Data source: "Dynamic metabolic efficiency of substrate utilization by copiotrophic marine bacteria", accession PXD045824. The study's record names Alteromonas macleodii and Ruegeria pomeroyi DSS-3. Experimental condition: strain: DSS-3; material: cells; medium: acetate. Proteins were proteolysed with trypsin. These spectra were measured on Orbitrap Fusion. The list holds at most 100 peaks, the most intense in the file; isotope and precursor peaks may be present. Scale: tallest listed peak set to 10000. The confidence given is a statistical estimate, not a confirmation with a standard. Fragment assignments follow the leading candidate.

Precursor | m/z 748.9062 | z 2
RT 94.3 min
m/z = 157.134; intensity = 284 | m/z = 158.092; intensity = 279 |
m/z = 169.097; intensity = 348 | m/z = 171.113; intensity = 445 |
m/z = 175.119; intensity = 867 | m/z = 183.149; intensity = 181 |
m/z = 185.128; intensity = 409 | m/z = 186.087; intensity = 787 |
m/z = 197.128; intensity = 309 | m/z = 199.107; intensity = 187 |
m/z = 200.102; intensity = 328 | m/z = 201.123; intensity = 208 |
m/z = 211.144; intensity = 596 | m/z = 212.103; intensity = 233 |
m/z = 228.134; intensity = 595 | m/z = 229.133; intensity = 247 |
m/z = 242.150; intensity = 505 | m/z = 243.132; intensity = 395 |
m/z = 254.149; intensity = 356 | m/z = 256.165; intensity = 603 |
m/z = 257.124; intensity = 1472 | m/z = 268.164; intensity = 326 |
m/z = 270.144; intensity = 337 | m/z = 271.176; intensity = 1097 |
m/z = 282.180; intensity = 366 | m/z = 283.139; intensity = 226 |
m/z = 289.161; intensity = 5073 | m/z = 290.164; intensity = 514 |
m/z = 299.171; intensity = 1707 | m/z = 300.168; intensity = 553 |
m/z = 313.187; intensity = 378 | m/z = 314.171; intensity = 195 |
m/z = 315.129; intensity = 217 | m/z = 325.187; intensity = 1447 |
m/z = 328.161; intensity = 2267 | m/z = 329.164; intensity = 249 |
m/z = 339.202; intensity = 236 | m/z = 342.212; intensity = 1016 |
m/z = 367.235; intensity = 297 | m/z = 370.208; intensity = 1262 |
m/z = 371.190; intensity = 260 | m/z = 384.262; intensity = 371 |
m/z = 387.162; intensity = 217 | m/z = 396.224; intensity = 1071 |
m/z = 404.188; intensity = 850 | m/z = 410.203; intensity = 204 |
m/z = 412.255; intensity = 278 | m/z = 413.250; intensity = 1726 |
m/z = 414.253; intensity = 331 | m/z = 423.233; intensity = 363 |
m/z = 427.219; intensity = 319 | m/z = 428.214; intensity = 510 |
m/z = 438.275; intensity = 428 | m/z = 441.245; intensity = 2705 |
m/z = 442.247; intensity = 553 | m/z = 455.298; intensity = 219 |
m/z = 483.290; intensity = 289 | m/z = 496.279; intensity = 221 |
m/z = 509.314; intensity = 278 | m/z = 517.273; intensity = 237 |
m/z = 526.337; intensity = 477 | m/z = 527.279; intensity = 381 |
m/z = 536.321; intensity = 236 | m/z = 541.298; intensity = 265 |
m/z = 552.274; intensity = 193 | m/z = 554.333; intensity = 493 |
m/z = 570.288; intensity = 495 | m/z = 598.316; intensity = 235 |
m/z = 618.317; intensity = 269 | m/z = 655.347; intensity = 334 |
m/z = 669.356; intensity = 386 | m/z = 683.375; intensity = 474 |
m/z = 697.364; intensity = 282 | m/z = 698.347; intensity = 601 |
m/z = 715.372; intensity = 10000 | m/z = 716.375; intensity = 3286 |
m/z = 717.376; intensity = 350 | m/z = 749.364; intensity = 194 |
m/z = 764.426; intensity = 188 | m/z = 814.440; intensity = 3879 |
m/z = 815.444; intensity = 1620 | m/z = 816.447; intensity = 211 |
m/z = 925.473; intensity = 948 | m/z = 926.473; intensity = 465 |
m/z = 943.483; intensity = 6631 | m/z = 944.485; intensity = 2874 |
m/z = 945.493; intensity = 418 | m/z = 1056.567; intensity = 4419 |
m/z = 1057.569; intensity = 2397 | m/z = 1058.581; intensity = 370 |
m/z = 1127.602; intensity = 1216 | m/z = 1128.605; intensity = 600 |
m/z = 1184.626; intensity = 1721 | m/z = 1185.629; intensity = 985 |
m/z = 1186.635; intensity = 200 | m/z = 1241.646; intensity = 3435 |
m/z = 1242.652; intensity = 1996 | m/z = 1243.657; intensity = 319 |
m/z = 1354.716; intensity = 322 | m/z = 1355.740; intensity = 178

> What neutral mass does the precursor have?
1495.798 Da, i.e. (m/z − 1.00728) × 2.

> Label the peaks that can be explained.
157.134,internal AL-CO
158.092,y1-NH3
171.113,internal LG
175.119,y1
185.128,internal AL
186.087,internal GGA
197.128,internal VP
199.107,internal PT
228.134,internal LGG
242.150,internal ALG
243.132,internal IE
256.165,b3
289.161,y3
290.164,y3 13C
299.171,internal ALGG
313.187,b4
314.171,internal AIE
342.212,a5
370.208,b5
371.190,internal GAIE
387.162,y4-NH3
404.188,y4
413.250,a6
414.253,a6 13C
423.233,b6-H2O
427.219,internal EVPT
441.245,b6
442.247,b6 13C
517.273,y5
526.337,a7
536.321,b7-H2O
554.333,b7
618.317,y6
669.356,y14-NH3^2
683.375,b8
697.364,y7-H2O
698.347,y7-NH3
715.372,y7
716.375,y7 13C
717.376,y7 13C2
764.426,b9-H2O
814.440,y8
815.444,y8 13C
816.447,y8 13C2
925.473,y9-H2O
926.473,y9-H2O 13C
943.483,y9
944.485,y9 13C
945.493,y9 13C2
1056.567,y10
1057.569,y10 13C
1058.581,y10 13C2
1127.602,y11
1128.605,y11 13C
1184.626,y12
1185.629,y12 13C
1186.635,y12 13C2
1241.646,y13
1242.652,y13 13C
1243.657,y13 13C2

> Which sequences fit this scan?
AALGGAIEVPTIDGGR (confidence 0.99)

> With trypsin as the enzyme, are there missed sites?
Missed cleavages: none.

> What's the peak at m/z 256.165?
Assignment for m/z 256.165: b3, i.e. the first 3 residues (AAL), charge 1+.